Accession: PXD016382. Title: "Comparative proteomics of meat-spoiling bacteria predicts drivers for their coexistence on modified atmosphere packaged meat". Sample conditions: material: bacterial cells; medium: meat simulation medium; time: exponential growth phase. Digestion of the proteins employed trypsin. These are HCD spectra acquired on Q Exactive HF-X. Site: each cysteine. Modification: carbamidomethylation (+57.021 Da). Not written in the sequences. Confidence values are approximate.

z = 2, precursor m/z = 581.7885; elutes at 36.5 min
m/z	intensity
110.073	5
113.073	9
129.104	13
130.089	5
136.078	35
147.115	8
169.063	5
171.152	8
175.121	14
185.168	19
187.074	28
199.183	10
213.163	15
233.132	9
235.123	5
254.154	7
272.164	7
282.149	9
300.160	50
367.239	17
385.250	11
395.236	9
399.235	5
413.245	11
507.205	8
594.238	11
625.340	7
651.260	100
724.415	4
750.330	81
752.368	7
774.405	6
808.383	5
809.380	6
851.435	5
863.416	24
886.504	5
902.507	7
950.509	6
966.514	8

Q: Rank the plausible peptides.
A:
1. EGLIVGSGCDR, 0.99

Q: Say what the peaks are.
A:
y1+	175.121
y4+	507.205
y5+	594.238
y6+	651.260
y7+	750.330
y8+	863.416
b2+	187.074
b3+	300.160
b4+	413.245
b2-H2O+	169.063
b3-H2O+	282.149
b4-H2O+	395.236
a3+	272.164
a4+	385.250
int. IV-CO	185.168
int. IV	213.163

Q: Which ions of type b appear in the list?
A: b2, b3 and b4.

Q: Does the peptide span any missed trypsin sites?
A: No missed sites.

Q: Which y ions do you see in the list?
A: y1, y4, y5, y6, y7 and y8.

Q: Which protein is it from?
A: DNA polymerase III PolC-type (polC, A0A1D2JQL0, Brochothrix thermosphacta), residues 657 to 667.